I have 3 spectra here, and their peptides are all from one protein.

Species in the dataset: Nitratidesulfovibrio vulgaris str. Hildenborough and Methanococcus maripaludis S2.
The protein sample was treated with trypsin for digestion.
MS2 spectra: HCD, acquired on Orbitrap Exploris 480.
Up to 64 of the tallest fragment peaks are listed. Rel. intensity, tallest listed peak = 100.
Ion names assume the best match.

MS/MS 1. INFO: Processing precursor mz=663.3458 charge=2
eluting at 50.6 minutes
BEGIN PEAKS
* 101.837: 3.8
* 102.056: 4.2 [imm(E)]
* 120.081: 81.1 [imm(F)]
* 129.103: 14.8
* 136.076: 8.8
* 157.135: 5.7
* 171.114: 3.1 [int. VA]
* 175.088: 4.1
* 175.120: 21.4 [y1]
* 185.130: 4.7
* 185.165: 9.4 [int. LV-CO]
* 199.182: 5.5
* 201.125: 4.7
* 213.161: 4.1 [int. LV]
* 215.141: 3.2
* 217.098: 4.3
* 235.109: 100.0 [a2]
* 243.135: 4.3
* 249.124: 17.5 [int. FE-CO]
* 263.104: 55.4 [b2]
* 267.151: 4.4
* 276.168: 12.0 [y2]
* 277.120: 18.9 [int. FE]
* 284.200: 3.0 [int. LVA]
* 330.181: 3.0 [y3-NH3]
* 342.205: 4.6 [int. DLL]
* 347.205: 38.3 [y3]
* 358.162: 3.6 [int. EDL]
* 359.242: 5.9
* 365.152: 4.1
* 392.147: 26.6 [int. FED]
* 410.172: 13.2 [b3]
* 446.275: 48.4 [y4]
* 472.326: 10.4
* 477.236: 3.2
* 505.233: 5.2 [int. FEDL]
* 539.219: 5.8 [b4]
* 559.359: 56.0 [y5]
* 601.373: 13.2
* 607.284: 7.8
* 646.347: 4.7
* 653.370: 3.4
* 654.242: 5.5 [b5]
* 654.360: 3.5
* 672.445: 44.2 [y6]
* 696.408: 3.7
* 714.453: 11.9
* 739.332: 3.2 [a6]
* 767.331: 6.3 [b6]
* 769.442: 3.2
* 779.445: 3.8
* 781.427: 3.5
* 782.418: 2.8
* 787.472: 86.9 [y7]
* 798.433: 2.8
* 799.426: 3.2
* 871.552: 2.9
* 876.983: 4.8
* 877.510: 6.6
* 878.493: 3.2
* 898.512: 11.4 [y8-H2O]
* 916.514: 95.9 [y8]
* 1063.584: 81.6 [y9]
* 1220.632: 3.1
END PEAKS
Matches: {"DFFEDLLVATR": "high"}

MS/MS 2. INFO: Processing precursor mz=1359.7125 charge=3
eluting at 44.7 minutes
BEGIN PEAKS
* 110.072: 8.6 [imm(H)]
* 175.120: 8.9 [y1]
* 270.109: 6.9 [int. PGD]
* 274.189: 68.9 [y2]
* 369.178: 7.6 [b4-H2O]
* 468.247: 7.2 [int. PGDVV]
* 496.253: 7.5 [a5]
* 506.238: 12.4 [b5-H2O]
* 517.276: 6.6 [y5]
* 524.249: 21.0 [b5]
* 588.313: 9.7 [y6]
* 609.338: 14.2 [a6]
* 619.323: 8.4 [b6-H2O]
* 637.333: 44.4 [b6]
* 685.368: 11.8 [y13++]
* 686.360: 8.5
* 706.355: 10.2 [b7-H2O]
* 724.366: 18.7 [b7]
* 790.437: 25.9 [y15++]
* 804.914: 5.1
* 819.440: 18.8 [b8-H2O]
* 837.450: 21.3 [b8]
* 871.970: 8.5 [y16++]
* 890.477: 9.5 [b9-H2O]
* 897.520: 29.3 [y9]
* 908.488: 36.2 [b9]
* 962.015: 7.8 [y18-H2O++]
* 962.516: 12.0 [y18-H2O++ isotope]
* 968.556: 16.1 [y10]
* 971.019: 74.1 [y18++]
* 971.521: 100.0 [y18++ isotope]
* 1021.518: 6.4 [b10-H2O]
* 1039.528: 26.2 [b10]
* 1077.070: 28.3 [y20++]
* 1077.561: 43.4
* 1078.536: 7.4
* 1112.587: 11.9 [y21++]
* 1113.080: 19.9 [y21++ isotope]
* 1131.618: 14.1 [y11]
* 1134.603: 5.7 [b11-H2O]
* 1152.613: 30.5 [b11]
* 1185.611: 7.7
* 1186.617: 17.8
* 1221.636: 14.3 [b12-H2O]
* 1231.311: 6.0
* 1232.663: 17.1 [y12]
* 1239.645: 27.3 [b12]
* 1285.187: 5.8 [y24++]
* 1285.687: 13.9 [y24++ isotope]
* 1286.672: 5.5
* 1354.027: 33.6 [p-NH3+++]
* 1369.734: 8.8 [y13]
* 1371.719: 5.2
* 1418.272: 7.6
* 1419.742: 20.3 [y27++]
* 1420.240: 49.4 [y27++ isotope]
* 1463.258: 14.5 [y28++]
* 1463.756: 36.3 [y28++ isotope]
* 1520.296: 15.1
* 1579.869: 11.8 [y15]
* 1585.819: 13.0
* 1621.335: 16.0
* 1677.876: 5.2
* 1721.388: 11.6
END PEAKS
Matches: {"EGLSHLSLAMLSPGDVVFAPDPTYPIHTYAPVIAGADVR": "high"}

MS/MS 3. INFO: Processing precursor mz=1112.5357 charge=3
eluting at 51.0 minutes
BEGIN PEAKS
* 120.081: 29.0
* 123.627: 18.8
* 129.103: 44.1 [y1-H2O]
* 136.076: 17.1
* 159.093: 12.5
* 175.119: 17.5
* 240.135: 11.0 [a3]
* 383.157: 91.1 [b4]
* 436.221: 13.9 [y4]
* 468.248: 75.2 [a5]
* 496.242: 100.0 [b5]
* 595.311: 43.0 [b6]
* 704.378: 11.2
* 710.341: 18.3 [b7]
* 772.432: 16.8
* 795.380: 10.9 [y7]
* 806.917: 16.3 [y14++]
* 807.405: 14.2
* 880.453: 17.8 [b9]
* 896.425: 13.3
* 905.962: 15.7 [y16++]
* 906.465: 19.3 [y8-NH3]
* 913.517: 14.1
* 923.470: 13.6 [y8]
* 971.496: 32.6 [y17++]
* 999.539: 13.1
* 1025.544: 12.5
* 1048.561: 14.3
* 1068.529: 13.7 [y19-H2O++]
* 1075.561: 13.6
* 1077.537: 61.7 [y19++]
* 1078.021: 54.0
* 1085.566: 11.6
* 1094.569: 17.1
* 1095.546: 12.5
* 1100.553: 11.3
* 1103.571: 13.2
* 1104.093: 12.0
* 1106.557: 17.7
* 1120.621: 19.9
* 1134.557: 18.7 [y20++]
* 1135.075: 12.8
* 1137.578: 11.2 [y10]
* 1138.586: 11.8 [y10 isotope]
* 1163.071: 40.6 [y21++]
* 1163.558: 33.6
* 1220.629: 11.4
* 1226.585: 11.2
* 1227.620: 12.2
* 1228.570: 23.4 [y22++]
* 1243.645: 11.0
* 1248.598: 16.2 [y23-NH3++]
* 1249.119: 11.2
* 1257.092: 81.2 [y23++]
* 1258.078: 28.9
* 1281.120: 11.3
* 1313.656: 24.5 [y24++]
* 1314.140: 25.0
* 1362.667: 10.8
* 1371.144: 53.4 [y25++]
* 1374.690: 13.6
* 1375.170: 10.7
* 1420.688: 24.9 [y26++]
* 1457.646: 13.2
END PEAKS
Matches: {"(-17.03)-QGVDIVDLGMGNPDMPTPQHIVDKMVEASMK": "high"}

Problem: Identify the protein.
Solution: Aminotransferase (DVU_0891, Q72DN8, Nitratidesulfovibrio vulgaris).

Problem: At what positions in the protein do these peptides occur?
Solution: QGVDIVDLGMGNPDMPTPQHIVDKMVEASMK (30-60), EGLSHLSLAMLSPGDVVFAPDPTYPIHTYAPVIAGADVR (105-143), DFFEDLLVATR (152-162).

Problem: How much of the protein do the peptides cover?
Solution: The peptides include 81 of the 397 residues of the protein (20%).